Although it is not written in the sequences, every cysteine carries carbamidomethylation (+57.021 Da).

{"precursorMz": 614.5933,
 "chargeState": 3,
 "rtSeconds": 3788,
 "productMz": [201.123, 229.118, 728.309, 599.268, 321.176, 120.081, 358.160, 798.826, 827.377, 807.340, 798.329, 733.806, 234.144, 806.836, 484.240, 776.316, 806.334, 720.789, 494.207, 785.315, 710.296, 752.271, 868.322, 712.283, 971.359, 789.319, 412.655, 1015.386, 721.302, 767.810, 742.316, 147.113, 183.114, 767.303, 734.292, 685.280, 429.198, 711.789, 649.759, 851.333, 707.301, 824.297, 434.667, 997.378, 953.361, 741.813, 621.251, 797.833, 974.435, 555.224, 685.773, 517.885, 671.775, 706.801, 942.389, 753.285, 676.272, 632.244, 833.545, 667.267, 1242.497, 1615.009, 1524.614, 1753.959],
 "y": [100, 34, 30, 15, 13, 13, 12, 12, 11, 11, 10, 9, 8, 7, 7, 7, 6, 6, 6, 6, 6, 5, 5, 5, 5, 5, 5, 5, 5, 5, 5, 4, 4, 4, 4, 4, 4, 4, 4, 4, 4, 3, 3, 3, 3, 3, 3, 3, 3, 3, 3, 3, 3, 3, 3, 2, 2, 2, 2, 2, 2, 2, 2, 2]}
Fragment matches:
- y1 +K, 147.113
- y2 +S, 234.144
- y3 +S, 321.176
- y4 +Y, 484.240
- y5 +D, 599.268
- y6 +E, 728.309
- y7 +V, 827.377
- y8 +F, 974.435
- y10^2+ +NE[Cation:Al], 621.251
- y11^2+ +T, 671.775
- y12^2+ +A, 707.301
- y14^2+ +EA, 807.340
- b2 +DL, 229.118
- b3 +E, 358.160
- b4 +A, 429.198
- b8, 868.322
- b9 +F, 1015.386
- y6-H2O, 710.296
- y9-H2O^2+, 555.224
- y13-H2O^2+, 733.806
- y13-NH3^2+, 734.292
- y14-H2O^2+, 798.329
- y14-NH3^2+, 798.826
- b9-H2O, 997.378
- a2, 201.123
- imm F, 120.081
Likeliest peptide: DLEAATNEFVEDYSSK plus an aluminium ion in place of three protons (+23.958 Da), site not determined
Estimated confidence: good
Protein match: Pre-mRNA-splicing factor ATP-dependent RNA helicase-like protein cdc28 (cdc28, Q10752)

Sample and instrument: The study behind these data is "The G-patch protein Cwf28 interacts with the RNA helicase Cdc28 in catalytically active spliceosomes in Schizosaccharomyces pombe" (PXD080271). Derived from Schizosaccharomyces pombe. Sample details: strain: h- cwf28-TAP::KanMX4; genotype: Cwf28 C-terminally TAP-tagged; material: tandem affinity purification eluate from cells; treatment: bait: Cwf28-TAP; medium: YE + 5S, 32 °C; extract: tandem affinity purification, tryptic digest. Peptides were produced with trypsin as the protease. Note that the data were acquired on LTQ Orbitrap Elite with HCD fragmentation.